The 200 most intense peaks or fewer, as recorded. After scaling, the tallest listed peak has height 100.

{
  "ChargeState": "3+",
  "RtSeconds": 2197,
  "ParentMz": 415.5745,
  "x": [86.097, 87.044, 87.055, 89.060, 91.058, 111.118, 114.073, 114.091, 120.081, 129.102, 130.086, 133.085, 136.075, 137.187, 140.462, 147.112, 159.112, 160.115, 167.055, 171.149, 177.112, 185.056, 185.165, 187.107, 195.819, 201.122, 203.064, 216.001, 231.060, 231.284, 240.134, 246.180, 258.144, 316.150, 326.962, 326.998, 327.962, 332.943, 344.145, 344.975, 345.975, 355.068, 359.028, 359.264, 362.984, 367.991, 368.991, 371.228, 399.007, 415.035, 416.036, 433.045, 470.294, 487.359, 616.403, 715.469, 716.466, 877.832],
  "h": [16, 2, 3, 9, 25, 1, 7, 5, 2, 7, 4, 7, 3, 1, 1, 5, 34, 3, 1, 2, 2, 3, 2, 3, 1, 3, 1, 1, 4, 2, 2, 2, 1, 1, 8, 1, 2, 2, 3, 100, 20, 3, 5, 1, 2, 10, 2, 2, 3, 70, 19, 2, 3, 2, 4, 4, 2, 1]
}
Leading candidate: SVDDLVEKLVK [very high, 99%]
Theoretical neutral mass: 1243.7024 Da
Explained intensity: 22%
Cleavages seen: 7 of 10
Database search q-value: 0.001
Protein match: N-acetylglucosamine-6-sulfatase (GNS, P15586)
Position in protein: 298-308
Neutral mass: 1243.702 Da
Residues the ladder does not order: S1-V2, D3-L5
Fragment ions: 86.097 imm(L/I), 129.102 y1-18, 130.086 y1-17, 147.112 y1, 159.112 a2, 160.115 a2 iso1, 187.107 b2, 246.180 y2, 344.145 internal-DDL, 359.264 y3, 371.228 internal-EKL, 470.294 internal-LVEK, 487.359 y4, 616.403 y5, 715.469 y6, 716.466 y6 iso1

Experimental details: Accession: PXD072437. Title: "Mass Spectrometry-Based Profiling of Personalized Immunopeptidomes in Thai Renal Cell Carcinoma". Source organism: Homo sapiens. Experimental condition: material: kidney tumour tissue; clinical group: renal cell carcinoma; extract: HLA class I immunopeptides (W6/32 immunoprecipitation); fraction: 6. The experiment did not involve protease digestion of the sample. Recorded on Q Exactive HF.